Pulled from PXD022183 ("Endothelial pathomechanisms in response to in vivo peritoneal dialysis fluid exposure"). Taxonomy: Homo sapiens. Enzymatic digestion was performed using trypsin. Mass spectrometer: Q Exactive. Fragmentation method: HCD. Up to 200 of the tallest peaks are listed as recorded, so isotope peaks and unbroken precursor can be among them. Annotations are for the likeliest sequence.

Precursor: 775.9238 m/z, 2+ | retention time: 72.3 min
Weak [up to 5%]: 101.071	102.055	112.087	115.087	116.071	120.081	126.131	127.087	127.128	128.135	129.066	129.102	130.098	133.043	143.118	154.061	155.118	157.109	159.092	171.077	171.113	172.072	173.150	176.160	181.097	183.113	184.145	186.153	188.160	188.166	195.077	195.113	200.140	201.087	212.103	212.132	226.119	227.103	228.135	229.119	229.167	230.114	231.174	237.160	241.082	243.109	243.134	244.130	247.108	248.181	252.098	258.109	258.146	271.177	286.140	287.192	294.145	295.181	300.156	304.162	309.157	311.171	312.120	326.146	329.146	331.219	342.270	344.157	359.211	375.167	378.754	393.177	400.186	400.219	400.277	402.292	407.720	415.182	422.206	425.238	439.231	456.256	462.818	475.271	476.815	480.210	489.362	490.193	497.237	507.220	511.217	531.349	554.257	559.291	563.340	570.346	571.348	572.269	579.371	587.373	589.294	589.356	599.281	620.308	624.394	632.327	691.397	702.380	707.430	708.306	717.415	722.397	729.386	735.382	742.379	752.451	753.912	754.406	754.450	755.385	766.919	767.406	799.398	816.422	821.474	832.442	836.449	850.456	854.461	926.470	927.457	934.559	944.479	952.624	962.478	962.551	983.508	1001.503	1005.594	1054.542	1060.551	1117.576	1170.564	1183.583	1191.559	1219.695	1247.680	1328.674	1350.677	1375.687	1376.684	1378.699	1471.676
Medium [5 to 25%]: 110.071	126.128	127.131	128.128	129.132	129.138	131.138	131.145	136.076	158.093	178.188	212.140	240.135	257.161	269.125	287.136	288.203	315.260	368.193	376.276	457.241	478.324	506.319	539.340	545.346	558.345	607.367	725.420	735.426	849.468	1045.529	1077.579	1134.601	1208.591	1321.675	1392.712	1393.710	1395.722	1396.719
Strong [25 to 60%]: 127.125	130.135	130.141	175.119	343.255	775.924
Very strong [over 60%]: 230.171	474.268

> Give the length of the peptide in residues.
11 amino acid residues.

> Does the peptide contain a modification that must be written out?
Yes, modified as follows: a TMT 6/10/11-plex tag on the N-terminus.

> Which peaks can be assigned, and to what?
175.119 y1 +R; 304.162 y2 +E; 474.268 y4 +GL; 589.294 y5 +D; 702.380 y6 +I; 816.422 y7 +N; 944.479 y8 +Q; 1045.529 y9 +T; 1208.591 y10 +Y; 343.255 b1 +(+229.16)-L; 506.319 b2 +Y; 607.367 b3 +T; 735.426 b4 +Q; 849.468 b5 +N; 962.551 b6 +I; 1077.579 b7 +D; 1134.601 b8 +G; 1247.680 b9 +L; 157.109 y1-H2O; 158.093 y1-NH3; 287.136 y2-NH3; 400.219 y3-NH3; 456.256 y4-H2O; 457.241 y4-NH3; 572.269 y5-NH3; 799.398 y7-NH3; 926.470 y8-H2O; 927.457 y8-NH3; 1191.559 y10-NH3; 589.356 b3-H2O; 717.415 b4-H2O; 832.442 b5-NH3; 1060.551 b7-NH3; 1117.576 b8-NH3; 315.260 a1; 478.324 a2; 579.371 a3; 707.430 a4; 821.474 a5; 934.559 a6; 1219.695 a9; 766.919 p-H2O²⁺; 767.406 p-NH3²⁺; 775.924 p²⁺; 143.118 internal-GL-CO; 171.113 internal-GL; 200.140 internal-NI-CO; 212.103 internal-TQ-H2O; 228.135 internal-NI; 229.119 internal-ID; 230.114 internal-TQ; 243.109 internal-QN; 243.134 internal-LE; 286.140 internal-IDG; 300.156 internal-GLE; 326.146 internal-TQN-H2O; 344.157 internal-TQN; 375.167 internal-YTQ-H2O; 393.177 internal-YTQ; 400.186 internal-NIDG; 415.182 internal-DGLE; 507.220 internal-YTQN; 101.071 imm(Q); 102.055 imm(E); 112.087 imm(R-NH3); 136.076 imm(Y); 230.171 intact tag; 126.128 reporter; 126.131 reporter; 127.125 reporter; 127.128 reporter; 127.131 reporter; 128.128 reporter; 128.135 reporter; 129.132 reporter; 129.138 reporter; 130.135 reporter; 130.141 reporter; 131.138 reporter; 131.145 reporter; 231.174 intact tag+i; 475.271 y4+i

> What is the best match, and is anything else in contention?
1. (+229.16)-LYTQNIDGLER, very high, 99%

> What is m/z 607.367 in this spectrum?
That's b3 at m/z 607.367, in other words the first 3 residues (LYT), charge 1+.